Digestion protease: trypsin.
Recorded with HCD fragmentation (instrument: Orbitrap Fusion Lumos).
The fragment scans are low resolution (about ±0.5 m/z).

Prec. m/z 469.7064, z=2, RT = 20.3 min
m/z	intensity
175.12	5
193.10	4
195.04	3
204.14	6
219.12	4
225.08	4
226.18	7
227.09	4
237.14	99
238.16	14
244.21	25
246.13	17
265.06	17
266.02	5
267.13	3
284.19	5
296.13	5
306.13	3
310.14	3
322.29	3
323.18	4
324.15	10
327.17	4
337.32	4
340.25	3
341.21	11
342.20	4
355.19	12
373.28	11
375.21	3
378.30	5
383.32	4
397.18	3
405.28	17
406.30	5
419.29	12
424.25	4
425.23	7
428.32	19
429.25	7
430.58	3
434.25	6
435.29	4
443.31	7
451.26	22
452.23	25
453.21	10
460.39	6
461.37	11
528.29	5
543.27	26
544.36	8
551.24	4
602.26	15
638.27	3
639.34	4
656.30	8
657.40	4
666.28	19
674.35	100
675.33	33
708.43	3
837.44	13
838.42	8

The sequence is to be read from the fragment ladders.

Precursor m/z 469.7064 at 2+ works out to 937.398 Da neutral mass.

Beginning at water plus a proton (19.018), read the y ions from the C-terminus:
y2 204.14: +185.12 = a gap that may be A + N, or G + K/Q (this step gives no order)
y3 341.21: +137.07 = H
y4 428.32: +87.11 = S
y5 543.27: +114.95 = D
y6 674.35: +131.08 = M
y7 837.44: +163.09 = Y
Difference between MH+ and the last y ion: 100.97 = T

These steps get as far as TYMDSH(185.12 Da), leaving the gaps open.

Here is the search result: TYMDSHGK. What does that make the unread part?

185.12 = GK (calculated 185.116)
Calculated mass 937.396 Da; observed 937.398 Da.

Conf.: very high
Ions assigned:
204.14 → y2
237.14 → a2
265.06 → b2
323.18 → y3-18
324.15 → y3-17
341.21 → y3
419.29 → y7^2
428.32 → y4
429.25 → y4 isotope
543.27 → y5
544.36 → y5 isotope
656.30 → y6-18
657.40 → y6-18 isotope
674.35 → y6
675.33 → y6 isotope
837.44 → y7
838.42 → y7 isotope